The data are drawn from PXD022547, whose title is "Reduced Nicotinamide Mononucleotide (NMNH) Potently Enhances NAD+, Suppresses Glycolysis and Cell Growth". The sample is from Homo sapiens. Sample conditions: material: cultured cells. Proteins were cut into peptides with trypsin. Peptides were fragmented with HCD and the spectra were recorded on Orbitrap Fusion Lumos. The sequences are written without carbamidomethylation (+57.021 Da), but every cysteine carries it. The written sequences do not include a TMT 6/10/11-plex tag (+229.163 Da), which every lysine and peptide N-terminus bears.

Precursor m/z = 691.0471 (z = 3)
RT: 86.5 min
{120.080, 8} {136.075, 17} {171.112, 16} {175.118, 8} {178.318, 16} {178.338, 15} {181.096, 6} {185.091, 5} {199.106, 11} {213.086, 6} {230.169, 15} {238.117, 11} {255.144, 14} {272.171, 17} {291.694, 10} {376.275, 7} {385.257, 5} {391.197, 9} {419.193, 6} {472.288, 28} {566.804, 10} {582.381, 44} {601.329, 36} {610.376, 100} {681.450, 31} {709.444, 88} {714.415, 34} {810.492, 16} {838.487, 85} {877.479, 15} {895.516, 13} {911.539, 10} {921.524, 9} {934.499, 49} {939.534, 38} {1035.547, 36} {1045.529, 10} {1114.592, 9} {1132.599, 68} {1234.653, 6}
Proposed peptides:
1) LD(-h2o)GLVETPTGYIESLPR, probability 85%
PTMs: dehydration on D2 | Calculated mass: 2070.1200 Da | Mass error: -0.3 ppm | Bonds covered: 13 of 16 | Order taken from the database: L1-L4
Peak labels:
mz,ion
136.075,Imm-Y
171.112,internal GL
175.118,y(1)
181.096,internal TP-H2O
199.106,internal TP
230.169,whole tag
255.144,y(2)-NH3
272.171,y(2)
385.257,y(3)
419.193,internal PTGY
472.288,y(4)
566.804,y(10)++
582.381,a(4)
601.329,y(5)
610.376,b(4)
681.450,a(5)
709.444,b(5)
714.415,y(6)
810.492,a(6)
838.487,b(6)
877.479,y(7)
911.539,a(7)
921.524,b(7)-H2O
934.499,y(8)
939.534,b(7)
1035.547,y(9)
1114.592,y(10)-H2O
1132.599,y(10)